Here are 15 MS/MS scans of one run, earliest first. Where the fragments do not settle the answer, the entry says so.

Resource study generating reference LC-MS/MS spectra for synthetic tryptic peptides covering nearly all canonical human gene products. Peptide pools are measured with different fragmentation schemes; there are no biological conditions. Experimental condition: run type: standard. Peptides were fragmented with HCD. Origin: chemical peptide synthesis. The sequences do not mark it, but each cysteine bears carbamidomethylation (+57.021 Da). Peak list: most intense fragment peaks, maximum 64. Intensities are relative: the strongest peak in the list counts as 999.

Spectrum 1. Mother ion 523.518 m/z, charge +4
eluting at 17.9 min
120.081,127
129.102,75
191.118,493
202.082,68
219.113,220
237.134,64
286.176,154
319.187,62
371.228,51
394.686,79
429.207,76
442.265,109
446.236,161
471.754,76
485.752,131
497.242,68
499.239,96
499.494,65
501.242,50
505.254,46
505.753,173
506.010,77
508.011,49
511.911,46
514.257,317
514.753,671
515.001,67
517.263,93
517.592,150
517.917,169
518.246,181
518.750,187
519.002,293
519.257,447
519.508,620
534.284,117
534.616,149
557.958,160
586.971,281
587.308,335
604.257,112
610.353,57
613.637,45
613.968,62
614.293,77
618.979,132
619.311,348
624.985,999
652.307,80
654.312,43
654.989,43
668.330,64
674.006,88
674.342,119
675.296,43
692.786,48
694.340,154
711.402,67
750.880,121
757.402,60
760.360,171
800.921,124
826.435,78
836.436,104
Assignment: AFNSASTLTNHHRIHAGEK
Est. probability: 0.90
Also possible: none in contention
Modified residues: none
Marked peaks:
Imm-F: 120.081
y1-H2O: 129.102
a2: 191.118
b2: 219.113
b14^3: 517.592
precursor-NH3^4: 519.257
precursor-NH3^4+i: 519.508
y14^3: 534.284
y14^3+i: 534.616
y15^3: 557.958
b16^3: 586.971
b16^3+i: 587.308
y17^3: 624.985
y18^3: 674.006
y18^3+i: 674.342
y13^2: 757.402
y14^2: 800.921
y15^2: 836.436

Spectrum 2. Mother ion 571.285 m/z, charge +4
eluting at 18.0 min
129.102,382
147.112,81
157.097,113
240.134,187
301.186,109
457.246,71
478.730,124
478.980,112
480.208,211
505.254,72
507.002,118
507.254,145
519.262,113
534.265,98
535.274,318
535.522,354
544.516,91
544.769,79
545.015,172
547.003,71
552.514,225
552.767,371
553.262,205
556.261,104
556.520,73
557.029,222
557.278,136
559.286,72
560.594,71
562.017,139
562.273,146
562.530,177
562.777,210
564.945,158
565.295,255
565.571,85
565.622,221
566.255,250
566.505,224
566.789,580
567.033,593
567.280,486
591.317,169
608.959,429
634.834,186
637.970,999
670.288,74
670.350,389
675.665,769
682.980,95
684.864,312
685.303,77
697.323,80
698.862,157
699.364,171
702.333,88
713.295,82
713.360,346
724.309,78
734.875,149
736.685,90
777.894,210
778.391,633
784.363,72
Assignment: GSLISHQRVHTGERPYECR
Est. probability: 0.90
Also possible: none in contention
Modified residues: only the fixed ones
Marked peaks:
b3-H2O: 240.134
y16^4: 507.002
y16^4+i: 507.254
y17^4: 535.274
y17^4+i: 535.522
y18^4: 557.029
y18^4+i: 557.278
precursor-NH3^4: 567.033
precursor-NH3^4+i: 567.280
y14^3: 608.959
y15^3: 637.970
y16^3: 675.665
y11^2: 702.333
y17^3: 713.360
y5: 724.309

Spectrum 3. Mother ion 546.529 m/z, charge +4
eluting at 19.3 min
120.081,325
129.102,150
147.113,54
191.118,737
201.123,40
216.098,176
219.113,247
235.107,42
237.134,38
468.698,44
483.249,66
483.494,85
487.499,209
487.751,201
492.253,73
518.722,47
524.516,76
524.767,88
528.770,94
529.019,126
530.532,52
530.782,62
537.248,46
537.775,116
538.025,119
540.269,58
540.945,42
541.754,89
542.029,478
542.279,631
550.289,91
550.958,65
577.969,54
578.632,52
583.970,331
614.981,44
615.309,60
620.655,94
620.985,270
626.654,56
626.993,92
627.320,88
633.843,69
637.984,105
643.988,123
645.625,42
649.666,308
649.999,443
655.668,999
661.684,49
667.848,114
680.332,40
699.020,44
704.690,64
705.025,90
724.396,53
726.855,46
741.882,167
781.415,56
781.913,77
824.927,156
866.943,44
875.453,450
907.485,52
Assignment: AFSQTSNLTQHQRIHTGEK
Est. probability: 0.99
Also possible: none in contention
Modified residues: none
Marked peaks:
Imm-F: 120.081
y1-H2O: 129.102
y1: 147.113
a2: 191.118
internal SQ: 216.098
b2: 219.113
internal FS: 235.107
y18^4: 528.770
y18^4+i: 529.019
precursor-H2O^4: 542.029
precursor-NH3^4: 542.279
y14^3: 550.289
b15^3: 583.970
y16^3: 626.654
y16^3+i: 626.993
y17^3: 655.668
y11^2: 667.848
y18^3: 704.690
y18^3+i: 705.025
y12^2: 724.396
y13^2: 781.415
y13^2+i: 781.913
y14^2: 824.927
b15^2: 875.453

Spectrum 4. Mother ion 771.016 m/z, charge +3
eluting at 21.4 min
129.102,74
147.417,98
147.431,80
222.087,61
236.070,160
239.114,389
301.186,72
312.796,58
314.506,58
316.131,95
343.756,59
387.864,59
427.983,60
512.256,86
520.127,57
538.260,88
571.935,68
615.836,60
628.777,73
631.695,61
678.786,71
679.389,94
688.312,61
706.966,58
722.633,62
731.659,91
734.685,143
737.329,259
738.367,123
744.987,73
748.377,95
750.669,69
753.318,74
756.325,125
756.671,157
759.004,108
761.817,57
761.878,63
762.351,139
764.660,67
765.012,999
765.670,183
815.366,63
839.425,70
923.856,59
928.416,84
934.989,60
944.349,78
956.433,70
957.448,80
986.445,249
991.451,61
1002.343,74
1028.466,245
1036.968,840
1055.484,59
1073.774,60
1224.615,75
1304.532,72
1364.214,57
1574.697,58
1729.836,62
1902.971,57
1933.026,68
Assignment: THTGERPFECQECGKAFTR
Est. probability: 0.90
Also possible: none in contention
Modified residues: only the fixed ones
Marked peaks:
b2: 239.114
y10^2: 628.777
y6: 679.389
y18^3: 737.329
b7-NH3: 762.351
precursor-H2O^3: 765.012
y13^2: 815.366
y7: 839.425
y16^2: 986.445
y17-NH3^2: 1028.466
y17^2: 1036.968
b9: 1055.484

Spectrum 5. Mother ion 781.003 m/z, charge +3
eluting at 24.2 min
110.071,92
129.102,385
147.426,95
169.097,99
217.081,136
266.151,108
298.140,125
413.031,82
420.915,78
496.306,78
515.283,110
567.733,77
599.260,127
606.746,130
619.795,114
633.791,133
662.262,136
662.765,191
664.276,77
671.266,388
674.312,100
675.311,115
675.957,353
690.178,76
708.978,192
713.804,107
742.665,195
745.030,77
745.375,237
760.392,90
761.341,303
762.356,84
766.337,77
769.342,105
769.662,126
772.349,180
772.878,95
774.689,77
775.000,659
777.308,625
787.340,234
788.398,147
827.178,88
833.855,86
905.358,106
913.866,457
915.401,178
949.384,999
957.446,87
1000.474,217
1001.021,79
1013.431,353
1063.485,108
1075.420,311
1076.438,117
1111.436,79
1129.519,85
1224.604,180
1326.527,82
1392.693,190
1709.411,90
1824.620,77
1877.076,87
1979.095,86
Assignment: DTVKACLPDEHCQSTTYCR
Est. probability: 0.99
Also possible: none in contention
Modified residues: only the fixed ones
Marked peaks:
Imm-H: 110.071
b2: 217.081
b3-H2O: 298.140
b5: 515.283
y4: 599.260
y9^2: 606.746
b11^2: 633.791
y10-H2O^2: 662.262
y10-H2O^2+i: 662.765
y10^2: 671.266
b6: 675.311
y16^3: 675.957
y17^3: 708.978
b12^2: 713.804
y18^3: 742.665
precursor-H2O^3: 775.000
y12^2: 777.308
y6: 787.340
b7: 788.398
y13^2: 833.855
y14-NH3^2: 905.358
y14^2: 913.866
y7: 915.401
y15^2: 949.384
b9: 1000.474
y16^2: 1013.431
y8: 1075.420
b10: 1129.519

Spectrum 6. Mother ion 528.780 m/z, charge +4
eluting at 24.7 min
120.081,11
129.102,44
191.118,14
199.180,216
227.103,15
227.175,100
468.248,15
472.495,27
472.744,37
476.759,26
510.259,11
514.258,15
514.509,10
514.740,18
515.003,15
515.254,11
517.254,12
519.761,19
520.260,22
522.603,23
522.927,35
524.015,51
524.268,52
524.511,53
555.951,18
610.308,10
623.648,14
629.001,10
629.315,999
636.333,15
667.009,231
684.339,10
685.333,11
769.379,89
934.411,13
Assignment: IIGYKPASSQDQKIYSGEK
Est. probability: 0.90
Also possible: none in contention
Modified residues: none
Marked peaks:
y1-H2O: 129.102
a2: 199.180
b2: 227.175
y8-NH3^2: 468.248
y8^2: 476.759
y15^3: 555.951
y16^3: 610.308
y17^3: 629.315
y18^3: 667.009
y12^2: 685.333
y14^2: 769.379

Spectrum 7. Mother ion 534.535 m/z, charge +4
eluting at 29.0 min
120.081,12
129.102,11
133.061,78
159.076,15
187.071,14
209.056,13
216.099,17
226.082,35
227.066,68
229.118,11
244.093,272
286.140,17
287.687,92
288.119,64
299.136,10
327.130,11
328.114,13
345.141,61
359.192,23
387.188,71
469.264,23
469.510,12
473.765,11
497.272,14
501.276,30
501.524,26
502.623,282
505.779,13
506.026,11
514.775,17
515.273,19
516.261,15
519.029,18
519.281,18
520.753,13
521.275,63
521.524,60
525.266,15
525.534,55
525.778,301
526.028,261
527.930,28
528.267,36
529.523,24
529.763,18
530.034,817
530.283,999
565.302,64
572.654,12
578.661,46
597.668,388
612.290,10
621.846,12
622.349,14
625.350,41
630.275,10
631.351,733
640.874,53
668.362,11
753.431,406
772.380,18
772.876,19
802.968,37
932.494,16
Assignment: DQTGEVPQPRPQLDLKASR
Est. probability: 0.90
Also possible: none in contention
Modified residues: none
Marked peaks:
internal TG: 159.076
internal GE: 187.071
a2: 216.099
b2-H2O: 226.082
b2-NH3: 227.066
internal EV: 229.118
b2: 244.093
internal GEV: 286.140
y5^2: 287.687
internal TGE: 288.119
b3-H2O: 327.130
b3-NH3: 328.114
b3: 345.141
internal TGEV: 387.188
y17^4: 473.765
y13^3: 502.623
y18^4: 505.779
y18^4+i: 506.026
precursor-H2O^4: 530.034
precursor-NH3^4: 530.283
y15^3: 578.661
y16^3: 597.668
b6: 630.275
y17^3: 631.351
y11^2: 640.874
y13^2: 753.431
b14-H2O^2: 772.380
b14-NH3^2: 772.876
y14^2: 802.968

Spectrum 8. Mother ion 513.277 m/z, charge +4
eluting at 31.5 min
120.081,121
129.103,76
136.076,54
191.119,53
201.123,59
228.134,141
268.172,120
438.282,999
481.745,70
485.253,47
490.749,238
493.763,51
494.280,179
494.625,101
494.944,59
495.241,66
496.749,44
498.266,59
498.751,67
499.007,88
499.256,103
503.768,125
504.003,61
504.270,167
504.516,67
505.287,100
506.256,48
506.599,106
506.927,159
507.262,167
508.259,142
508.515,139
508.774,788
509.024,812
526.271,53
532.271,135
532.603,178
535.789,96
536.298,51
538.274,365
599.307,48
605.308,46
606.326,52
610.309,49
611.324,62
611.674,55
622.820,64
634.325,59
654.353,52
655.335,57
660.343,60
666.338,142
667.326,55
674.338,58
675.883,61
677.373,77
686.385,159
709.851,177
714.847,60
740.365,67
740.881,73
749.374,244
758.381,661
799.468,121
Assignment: RLPAPPSSSSPTVVFQSHR
Est. probability: 0.90
Also possible: none in contention
Modified residues: none
Marked peaks:
Imm-F: 120.081
internal TV: 201.123
b5^2: 268.172
b4: 438.282
precursor-H2O^4: 508.774
precursor-NH3^4: 509.024
y9^2: 535.789
y15^3: 538.274
y11^2: 622.820
y12^2: 666.338
y5: 674.338
y13^2: 709.851
y14-H2O^2: 749.374
y14^2: 758.381

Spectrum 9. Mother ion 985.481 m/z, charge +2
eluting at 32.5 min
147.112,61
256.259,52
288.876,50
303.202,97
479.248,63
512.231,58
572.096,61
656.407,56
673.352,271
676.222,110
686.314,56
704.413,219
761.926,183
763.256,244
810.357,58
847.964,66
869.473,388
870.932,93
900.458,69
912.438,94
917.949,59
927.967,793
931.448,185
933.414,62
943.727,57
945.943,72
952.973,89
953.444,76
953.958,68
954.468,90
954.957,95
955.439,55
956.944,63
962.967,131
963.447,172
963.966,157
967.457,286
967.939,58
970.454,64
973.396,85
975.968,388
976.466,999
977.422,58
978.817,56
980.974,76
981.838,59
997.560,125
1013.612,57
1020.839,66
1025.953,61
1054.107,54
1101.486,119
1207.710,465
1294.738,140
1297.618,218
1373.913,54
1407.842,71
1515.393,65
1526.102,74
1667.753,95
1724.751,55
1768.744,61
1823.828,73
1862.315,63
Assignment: DCGDDLSPIKPVPSGEGVK
Est. probability: 0.99
Also possible: none in contention
Modified residues: only the fixed ones
Marked peaks:
y1: 147.112
y3: 303.202
y7: 673.352
b6: 676.222
y14^2: 704.413
y15^2: 761.926
b7: 763.256
y17^2: 847.964
y9: 869.473
b18^2: 912.438
y18^2: 927.967
b9: 973.396
precursor-H2O^2: 976.466
y10: 997.560
b10: 1101.486
y12: 1207.710
y13: 1294.738
b12: 1297.618
y14: 1407.842
b16: 1667.753
b17: 1724.751
b18: 1823.828

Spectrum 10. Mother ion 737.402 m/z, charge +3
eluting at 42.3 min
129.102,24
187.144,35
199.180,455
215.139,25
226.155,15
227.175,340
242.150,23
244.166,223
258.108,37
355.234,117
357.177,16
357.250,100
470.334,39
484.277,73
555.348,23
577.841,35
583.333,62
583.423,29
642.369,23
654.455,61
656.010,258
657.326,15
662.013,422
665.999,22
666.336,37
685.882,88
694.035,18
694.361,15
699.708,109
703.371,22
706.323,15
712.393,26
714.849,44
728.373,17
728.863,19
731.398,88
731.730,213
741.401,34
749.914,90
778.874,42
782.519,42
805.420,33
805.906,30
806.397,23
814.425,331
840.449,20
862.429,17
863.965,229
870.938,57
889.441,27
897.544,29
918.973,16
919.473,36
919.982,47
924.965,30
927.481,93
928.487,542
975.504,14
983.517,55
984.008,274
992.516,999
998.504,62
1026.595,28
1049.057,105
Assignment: LLQEVEQSEKEDQALLLPK
Est. probability: 0.99
Also possible: none in contention
Modified residues: none
Marked peaks:
y1-H2O: 129.102
a2: 199.180
y2-H2O: 226.155
b2: 227.175
internal LQ: 242.150
y2: 244.166
internal QE: 258.108
b3: 355.234
internal QEV: 357.177
y3: 357.250
y4: 470.334
b4: 484.277
y10^2: 577.841
y5: 583.423
y11^2: 642.369
y6: 654.455
b11^2: 657.326
y17^3: 662.013
y12^2: 685.882
y18^3: 699.708
b12-NH3^2: 706.323
b6: 712.393
b12^2: 714.849
precursor-H2O^3: 731.398
precursor-NH3^3: 731.730
y13-NH3^2: 741.401
y13^2: 749.914
b13^2: 778.874
y7: 782.519
y14-H2O^2: 805.420
y14^2: 814.425
b7: 840.449
b15-NH3^2: 862.429
y15^2: 863.965
b15^2: 870.938
y8: 897.544
b16-NH3^2: 918.973
y16-H2O^2: 919.473
y16-NH3^2: 919.982
b8: 927.481
y16^2: 928.487
b17-NH3^2: 975.504
y17-H2O^2: 983.517
b17^2: 984.008
y17^2: 992.516
y9: 1026.595
y18^2: 1049.057

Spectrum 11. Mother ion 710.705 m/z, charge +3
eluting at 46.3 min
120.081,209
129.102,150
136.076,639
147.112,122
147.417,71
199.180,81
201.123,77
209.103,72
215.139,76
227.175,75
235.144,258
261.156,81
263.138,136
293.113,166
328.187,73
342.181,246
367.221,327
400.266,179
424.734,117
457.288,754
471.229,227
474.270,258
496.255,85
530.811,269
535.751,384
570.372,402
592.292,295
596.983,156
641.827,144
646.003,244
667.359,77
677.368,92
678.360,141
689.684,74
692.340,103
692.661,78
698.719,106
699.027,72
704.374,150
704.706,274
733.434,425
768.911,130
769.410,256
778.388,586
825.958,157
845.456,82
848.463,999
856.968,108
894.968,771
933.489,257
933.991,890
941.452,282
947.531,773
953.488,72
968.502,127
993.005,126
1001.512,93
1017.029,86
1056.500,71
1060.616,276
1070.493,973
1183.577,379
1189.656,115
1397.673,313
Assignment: PPFPGPGQYEIVDYLGPRK
Est. probability: 0.99
Also possible: none in contention
Modified residues: none
Marked peaks:
Imm-F: 120.081
y1-H2O: 129.102
Imm-Y: 136.076
y1: 147.112
internal YE: 293.113
internal IVD: 328.187
b3: 342.181
y6^2: 367.221
y3: 400.266
y7^2: 424.734
y4: 457.288
y8^2: 474.270
b5: 496.255
y9^2: 530.811
y5: 570.372
y16^3: 596.983
y17^3: 646.003
precursor-H2O^3: 704.706
y6: 733.434
y13^2: 769.410
b8: 778.388
y7: 848.463
y16^2: 894.968
b9: 941.452
y8: 947.531
y17^2: 968.502
y18^2: 1017.029
y9: 1060.616
b10: 1070.493
b11: 1183.577
y10: 1189.656
b13: 1397.673

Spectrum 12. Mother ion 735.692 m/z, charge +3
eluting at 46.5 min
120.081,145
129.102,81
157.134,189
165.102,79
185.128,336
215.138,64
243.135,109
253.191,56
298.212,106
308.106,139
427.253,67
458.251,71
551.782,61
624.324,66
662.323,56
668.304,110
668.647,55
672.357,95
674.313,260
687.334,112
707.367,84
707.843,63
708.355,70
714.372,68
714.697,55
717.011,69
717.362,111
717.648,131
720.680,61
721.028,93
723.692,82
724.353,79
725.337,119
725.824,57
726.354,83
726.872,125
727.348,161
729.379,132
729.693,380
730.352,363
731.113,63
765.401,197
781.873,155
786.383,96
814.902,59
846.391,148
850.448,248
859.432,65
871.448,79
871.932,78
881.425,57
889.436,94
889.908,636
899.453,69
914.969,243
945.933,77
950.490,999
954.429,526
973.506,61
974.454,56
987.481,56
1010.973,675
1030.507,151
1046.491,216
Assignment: LALESELTCFAKDGSIYCK
Est. probability: 0.90
Also possible: none in contention
Modified residues: only the fixed ones
Marked peaks:
Imm-F: 120.081
y1-H2O: 129.102
a2: 157.134
b2: 185.128
internal LT: 215.138
internal LE: 243.135
b3: 298.212
internal CF: 308.106
b4: 427.253
y17^3: 674.313
y12^2: 725.337
y6: 727.348
precursor-H2O^3: 729.693
y13^2: 781.873
y14^2: 846.391
b16-H2O^2: 859.432
y15^2: 889.908
y16^2: 954.429
y17^2: 1010.973
y18^2: 1046.491

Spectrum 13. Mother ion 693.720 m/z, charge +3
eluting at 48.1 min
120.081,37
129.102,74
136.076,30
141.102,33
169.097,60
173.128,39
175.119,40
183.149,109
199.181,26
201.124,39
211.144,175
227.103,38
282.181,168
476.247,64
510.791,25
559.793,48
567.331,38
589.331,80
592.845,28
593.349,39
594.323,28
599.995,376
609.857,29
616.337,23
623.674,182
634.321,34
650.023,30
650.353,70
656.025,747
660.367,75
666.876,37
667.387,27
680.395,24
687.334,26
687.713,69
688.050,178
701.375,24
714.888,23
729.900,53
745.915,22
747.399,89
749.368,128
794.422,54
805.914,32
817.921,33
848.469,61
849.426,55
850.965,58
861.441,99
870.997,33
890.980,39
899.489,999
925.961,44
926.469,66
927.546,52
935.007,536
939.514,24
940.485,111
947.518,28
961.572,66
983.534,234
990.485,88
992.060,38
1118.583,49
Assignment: LPAPLEQVLKENSALTAER
Est. probability: 0.99
Also possible: none in contention
Modified residues: none
Marked peaks:
internal PA-CO: 141.102
internal PA: 169.097
y1: 175.119
a2: 183.149
b2: 211.144
b3: 282.181
y4: 476.247
y10^2: 559.793
y5: 589.331
y16^3: 599.995
b11^2: 609.857
y11^2: 616.337
y17^3: 623.674
y18^3: 656.025
y6: 660.367
b12^2: 666.876
internal PLEQVL: 680.395
precursor-H2O^3: 687.713
precursor-NH3^3: 688.050
y13^2: 729.900
b14^2: 745.915
y7: 747.399
y14^2: 794.422
y15^2: 850.965
y8: 861.441
y16-NH3^2: 890.980
y16^2: 899.489
y17^2: 935.007
b9: 961.572
y18^2: 983.534
y9: 990.485
y10: 1118.583

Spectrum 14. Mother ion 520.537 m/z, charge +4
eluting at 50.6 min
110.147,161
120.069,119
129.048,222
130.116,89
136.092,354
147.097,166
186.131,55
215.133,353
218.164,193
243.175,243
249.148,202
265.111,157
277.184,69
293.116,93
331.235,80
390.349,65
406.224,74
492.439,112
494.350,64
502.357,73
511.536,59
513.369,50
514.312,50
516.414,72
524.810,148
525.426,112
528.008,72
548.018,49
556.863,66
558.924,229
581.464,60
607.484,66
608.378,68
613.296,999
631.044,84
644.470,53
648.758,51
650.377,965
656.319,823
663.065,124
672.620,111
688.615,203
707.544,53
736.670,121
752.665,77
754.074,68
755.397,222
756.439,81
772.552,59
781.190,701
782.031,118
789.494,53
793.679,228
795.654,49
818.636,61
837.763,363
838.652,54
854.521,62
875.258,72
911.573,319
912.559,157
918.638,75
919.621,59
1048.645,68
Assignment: LEYLGKDVLHGVFNYLAK
Est. probability: 0.60
Also possible: none in contention
Marked peaks:
y3: 331.235
y6: 755.397

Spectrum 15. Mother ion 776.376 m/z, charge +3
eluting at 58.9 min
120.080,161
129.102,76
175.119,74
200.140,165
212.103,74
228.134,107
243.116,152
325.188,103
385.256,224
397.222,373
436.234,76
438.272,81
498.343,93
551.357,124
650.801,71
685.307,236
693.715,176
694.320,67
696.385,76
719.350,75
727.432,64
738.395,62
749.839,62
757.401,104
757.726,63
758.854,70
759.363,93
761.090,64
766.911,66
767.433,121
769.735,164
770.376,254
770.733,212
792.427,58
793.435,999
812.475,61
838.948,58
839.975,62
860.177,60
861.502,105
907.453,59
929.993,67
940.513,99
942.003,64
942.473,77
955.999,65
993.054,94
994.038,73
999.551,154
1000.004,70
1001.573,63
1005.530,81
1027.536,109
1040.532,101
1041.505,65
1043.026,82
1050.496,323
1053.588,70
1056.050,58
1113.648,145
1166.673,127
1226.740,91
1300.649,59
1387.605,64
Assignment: NLTDAKYSFMESFPFLFNR
Est. probability: 0.90
Also possible: none in contention
Modified residues: none
Marked peaks:
Imm-F: 120.080
y1: 175.119
a2: 200.140
b2: 228.134
y6^2: 397.222
y3: 436.234
b11^2: 650.801
b12-H2O^2: 685.307
b12^2: 694.320
y5: 696.385
b13-H2O^2: 758.854
b13-H2O^2+i: 759.363
precursor-H2O^3: 770.376
y6: 793.435
y7: 940.513
y15^2: 942.473
y8: 1027.536
y17-H2O^2: 1041.505
y17^2: 1050.496
b12: 1387.605